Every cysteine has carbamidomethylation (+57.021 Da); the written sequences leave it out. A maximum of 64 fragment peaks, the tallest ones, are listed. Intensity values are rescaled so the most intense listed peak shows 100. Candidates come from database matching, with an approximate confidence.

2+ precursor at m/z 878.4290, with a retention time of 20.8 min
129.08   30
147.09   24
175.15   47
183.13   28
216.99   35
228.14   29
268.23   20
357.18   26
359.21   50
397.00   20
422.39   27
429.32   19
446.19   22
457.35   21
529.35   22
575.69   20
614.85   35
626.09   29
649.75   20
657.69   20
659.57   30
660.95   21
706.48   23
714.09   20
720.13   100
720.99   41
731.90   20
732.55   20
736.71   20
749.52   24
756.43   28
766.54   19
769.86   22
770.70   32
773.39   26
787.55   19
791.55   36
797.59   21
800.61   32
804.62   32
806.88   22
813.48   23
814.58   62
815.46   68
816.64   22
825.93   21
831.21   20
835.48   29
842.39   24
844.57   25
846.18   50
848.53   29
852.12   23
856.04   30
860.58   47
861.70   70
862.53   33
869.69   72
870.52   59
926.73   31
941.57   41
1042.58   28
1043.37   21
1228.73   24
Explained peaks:
175.15	y_1 +R
756.43	y_7
941.57	y_9 +GK
1042.58	y_10 +T
1228.73	y_12 +GE
614.85	y_12++
720.13	y_14++ +PL
770.70	y_15++ +T
216.99	b_2 +TD
815.46	b_8
791.55	b_16++
869.69	p-H2O++
816.64	b_8 isotope
First choice: TDTPLGETGKNESGPPR
Certainty: 90%
Also possible: n/a
Modifications: none
Chemical formula: C72H118N22O29
Error: -0.0 ppm
Matched intensity: 28%
Organism: Toxoplasma gondii
Order taken from the database: T1-D2, P4-L5, G6-E7, G9-K10, N11-P16

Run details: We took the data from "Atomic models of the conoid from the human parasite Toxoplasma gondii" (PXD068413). The origin of the sample is Toxoplasma gondii. Protease used: trypsin. Note that the instrument was Orbitrap Eclipse. Expect fragment mass errors of up to 0.5 m/z.